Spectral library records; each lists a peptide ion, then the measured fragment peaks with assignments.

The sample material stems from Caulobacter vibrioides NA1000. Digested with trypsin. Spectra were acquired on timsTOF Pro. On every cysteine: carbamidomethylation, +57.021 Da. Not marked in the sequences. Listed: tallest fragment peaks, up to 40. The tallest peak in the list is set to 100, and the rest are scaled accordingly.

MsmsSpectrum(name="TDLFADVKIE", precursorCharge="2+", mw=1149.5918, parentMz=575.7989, mz_values=np.array([217.07,217.08,217.09,242.15,284.15,312.15,334.14,341.21,368.19,389.24,413.26,426.30,432.05,439.23,447.22,449.23,452.25,469.28,482.26,499.29,527.32,532.28,535.29,540.32,570.33,582.36,603.34,645.28,653.39,656.36,663.29,674.37,811.46,821.43,821.46,821.49,822.43,892.52,934.53,1020.58]), intensity_values=np.array([16,23,14,12,13,16,12,13,20,44,11,17,14,28,11,12,12,16,12,33,48,12,11,19,34,15,21,12,35,14,13,100,17,22,20,20,30,34,30,13]), label=["","","b2","","","b3-H2O","internal FAD","","","y3","","","","","","","","","","","","","","","","","y5","b6-H2O","","y6-H2O","b6","y6","","y7","","","","","y8",""])
Est. probability: 0.99

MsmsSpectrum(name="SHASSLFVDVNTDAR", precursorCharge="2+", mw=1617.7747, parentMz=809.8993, mz_values=np.array([225.10,225.11,246.15,296.13,341.21,367.15,383.16,452.18,462.22,470.20,536.24,548.26,565.27,576.27,583.28,636.58,675.34,697.85,710.32,710.62,730.35,732.35,766.37,781.39,789.35,790.37,790.38,801.38,811.89,829.41,889.43,1036.50,1043.52,1149.58,1236.61,1323.65,1394.68,1395.71,1600.76,1621.79]), intensity_values=np.array([23,9,10,77,9,9,29,20,10,17,10,11,50,43,66,11,30,15,12,8,51,11,18,8,8,39,31,28,21,27,27,54,10,8,10,24,11,18,35,100]), label=["b2","","","b3","","","b4","b5-H2O","y4","b5","","","b6-H2O","y5","b6","","y6","y13(2+)","","","b7","","y14(2+)","","","y7","","precursor-NH3(2+)","","b8","y8","y9","b10","y10","y11","y12","y13","","",""])
Est. probability: 0.99

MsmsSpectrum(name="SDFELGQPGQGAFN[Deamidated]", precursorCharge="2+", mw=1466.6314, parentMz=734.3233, mz_values=np.array([277.12,317.18,341.16,352.16,383.20,392.15,394.18,411.20,433.17,451.19,461.16,479.18,506.46,525.24,549.75,558.28,581.31,592.26,594.25,594.77,621.29,631.30,649.28,673.29,691.26,691.30,726.29,743.34,759.32,777.31,777.34,819.37,857.44,876.38,931.42,989.45,989.47,990.46,1116.50,1187.55]), intensity_values=np.array([3,3,2,2,2,4,3,2,3,4,5,18,3,7,2,3,2,21,3,4,4,3,13,3,3,100,2,3,22,3,28,3,3,12,5,3,3,4,3,5]), label=["internal FE","","","y3","","y4-NH3","","internal QPGQ","","","b4-H2O","b4","","","","","","b5","y6","","a6","","b6","","","y7","","","b7-H2O","","b7","y8","","y9","b9","","y10","","b11","b12"])
Est. probability: 0.95